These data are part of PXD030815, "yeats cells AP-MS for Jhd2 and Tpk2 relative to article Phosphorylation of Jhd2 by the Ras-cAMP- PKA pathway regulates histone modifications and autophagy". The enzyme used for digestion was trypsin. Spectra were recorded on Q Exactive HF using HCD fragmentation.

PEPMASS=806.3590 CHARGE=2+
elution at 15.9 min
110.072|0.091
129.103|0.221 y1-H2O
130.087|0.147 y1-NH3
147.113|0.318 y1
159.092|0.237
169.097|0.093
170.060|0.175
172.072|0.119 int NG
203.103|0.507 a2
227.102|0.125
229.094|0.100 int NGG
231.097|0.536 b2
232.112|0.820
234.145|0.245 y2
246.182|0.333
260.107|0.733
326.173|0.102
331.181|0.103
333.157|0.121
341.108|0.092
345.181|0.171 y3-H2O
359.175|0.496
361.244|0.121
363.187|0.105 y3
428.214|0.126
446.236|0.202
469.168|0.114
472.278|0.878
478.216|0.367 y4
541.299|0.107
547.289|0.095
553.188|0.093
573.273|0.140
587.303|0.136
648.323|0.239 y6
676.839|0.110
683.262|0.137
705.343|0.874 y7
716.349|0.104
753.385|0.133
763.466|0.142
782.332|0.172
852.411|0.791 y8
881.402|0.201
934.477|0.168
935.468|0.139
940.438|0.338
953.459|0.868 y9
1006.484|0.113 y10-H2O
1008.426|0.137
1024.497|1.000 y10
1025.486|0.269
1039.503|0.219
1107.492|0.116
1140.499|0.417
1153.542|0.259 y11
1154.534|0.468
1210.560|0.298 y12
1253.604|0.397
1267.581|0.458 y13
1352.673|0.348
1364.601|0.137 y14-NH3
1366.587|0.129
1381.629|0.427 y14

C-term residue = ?
Residue: lysine (K).

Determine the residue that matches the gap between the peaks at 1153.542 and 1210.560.
Gap of 57.018 observed, consistent with residue mass 57.021 for glycine (G).

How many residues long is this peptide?
16 residues long.

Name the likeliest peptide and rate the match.
- TENGGEATFGGIDESK (prob. 99%)